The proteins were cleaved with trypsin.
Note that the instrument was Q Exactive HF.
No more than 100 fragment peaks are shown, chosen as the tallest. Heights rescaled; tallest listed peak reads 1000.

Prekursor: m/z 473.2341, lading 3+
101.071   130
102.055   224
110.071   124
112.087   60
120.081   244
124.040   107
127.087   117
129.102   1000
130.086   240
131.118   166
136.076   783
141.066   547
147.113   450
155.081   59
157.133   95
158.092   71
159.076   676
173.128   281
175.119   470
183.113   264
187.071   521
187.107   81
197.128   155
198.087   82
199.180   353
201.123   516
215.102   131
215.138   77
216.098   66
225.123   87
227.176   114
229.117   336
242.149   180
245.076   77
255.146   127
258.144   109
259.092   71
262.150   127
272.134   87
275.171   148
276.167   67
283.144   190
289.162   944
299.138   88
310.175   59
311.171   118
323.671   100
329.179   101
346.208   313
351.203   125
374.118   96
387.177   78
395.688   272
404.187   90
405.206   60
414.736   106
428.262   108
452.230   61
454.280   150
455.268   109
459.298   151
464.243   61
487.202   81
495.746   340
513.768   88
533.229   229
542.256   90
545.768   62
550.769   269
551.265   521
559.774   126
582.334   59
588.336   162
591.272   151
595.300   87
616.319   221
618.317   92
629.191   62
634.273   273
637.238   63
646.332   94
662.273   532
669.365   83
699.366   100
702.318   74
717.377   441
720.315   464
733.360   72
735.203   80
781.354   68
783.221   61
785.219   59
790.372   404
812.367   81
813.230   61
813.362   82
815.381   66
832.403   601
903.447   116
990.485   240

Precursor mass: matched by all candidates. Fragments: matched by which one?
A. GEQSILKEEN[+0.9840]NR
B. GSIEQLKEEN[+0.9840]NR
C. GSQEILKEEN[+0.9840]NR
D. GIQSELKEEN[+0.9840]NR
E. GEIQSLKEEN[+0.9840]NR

Candidate E.

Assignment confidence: almost certain
Identified fragments: 175.119 is y1; 289.162 is y2; 404.187 is y3; 533.229 is y4; 662.273 is y5; 790.372 is y6; 395.688 is y6^2+; 903.447 is y7; 452.230 is y7^2+; 990.485 is y8; 495.746 is y8^2+; 559.774 is y9^2+; 616.319 is y10^2+; 187.071 is b2; 158.092 is y1-NH3; 272.134 is y2-NH3; 387.177 is y6-NH3^2+; 550.769 is y9-H2O^2+; 551.265 is y9-NH3^2+; 159.076 is a2; 311.171 is int. IQS-H2O; 329.179 is int. IQS; 374.118 is int. EEN[+0.9840]; 101.071 is Q immonium; 102.055 is E immonium; 112.087 is R-NH3 immonium